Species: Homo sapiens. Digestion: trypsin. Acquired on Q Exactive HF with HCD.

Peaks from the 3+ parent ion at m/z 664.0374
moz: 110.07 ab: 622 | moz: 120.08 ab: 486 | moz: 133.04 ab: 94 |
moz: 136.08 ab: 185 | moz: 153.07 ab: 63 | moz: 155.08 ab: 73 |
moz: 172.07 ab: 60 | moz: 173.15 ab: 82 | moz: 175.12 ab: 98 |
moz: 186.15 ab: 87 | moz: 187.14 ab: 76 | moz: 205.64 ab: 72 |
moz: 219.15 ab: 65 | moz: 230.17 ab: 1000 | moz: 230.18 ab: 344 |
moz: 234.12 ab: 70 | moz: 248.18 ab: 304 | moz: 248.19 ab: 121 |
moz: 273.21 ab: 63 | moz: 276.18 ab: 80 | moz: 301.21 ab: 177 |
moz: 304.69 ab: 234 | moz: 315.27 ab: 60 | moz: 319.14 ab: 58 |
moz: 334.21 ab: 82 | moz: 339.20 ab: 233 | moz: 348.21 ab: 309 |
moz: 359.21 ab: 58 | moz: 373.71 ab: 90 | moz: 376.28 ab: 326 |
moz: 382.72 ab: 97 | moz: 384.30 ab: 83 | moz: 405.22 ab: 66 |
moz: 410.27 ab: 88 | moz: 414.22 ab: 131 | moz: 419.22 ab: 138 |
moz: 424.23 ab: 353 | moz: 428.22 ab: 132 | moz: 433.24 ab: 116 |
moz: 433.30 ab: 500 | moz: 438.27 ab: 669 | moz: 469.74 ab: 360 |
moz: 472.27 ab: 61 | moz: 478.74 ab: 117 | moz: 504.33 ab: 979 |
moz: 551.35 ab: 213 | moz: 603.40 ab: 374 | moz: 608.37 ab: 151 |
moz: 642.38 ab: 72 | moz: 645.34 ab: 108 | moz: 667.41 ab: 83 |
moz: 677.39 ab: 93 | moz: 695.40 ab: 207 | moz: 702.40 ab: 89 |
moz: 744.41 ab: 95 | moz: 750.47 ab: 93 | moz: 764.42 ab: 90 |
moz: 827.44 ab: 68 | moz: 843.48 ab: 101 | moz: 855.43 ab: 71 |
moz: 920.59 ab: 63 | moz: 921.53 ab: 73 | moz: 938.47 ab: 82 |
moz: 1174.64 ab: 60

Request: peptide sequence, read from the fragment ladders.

For the precursor at m/z 664.0374 in charge state 3+, the neutral mass is 1989.090 Da.

Start at 19.018 (water plus a proton) and follow the y series from the C-terminus:
y1 376.28: +357.26 = K(+229.16)
y2 433.30: +57.02 = G
y3 504.33: +71.03 = A
y4 603.40: +99.07 = V
y5 750.47: +147.07 = F
y7 921.53: +171.06 = a gap that may be G + N (this step gives no order)
End of the y ladder to MH+: 1068.57 = a gap that this step does not resolve

b-ion ladder, read starting at the N-terminus, from a single proton (1.007):
b1 301.21: +300.20 = A with the terminal +229.16
b2 438.27: +137.06 = H
b3 551.35: +113.08 = L/I
b4 608.37: +57.02 = G
b5 695.40: +87.03 = S
b6 855.43: +160.03 = C(+57.02)

b 855.43 plus y 921.53 differs from the neutral mass plus two protons by 214.14 = a gap that may be L/I + T (this step gives no order)

So far the sequence reads (+229.16)-AHLGSC(+57.02)[gap 214.14][gap 171.06]FVAGK(+229.16), with masses in place of the unread parts. L is written for L/I.

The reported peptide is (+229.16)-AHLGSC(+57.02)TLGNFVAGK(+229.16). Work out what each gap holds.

TL weighs 214.132, for the gap of 214.14.
GN weighs 171.064, for the gap of 171.06.
Whole peptide: calculated 1989.087 Da, measured 1989.090.

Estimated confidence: 99%
Assignments:
110.07 → H immonium
120.08 → F immonium
133.04 → C(cam) immonium
172.07 → internal GN
230.17 → tag ion
273.21 → a1
276.18 → b3++
301.21 → b1
304.69 → b4++
319.14 → internal GNF
339.20 → b5-H2O++
348.21 → b5++
376.28 → y1
410.27 → a2
419.22 → b6-H2O++
428.22 → b6++
433.30 → y2
438.27 → b2
469.74 → b7-H2O++
478.74 → b7++
504.33 → y3
551.35 → b3
603.40 → y4
608.37 → b4
667.41 → a5
677.39 → b5-H2O
695.40 → b5
750.47 → y5
827.44 → a6
855.43 → b6
921.53 → y7
938.47 → b7-H2O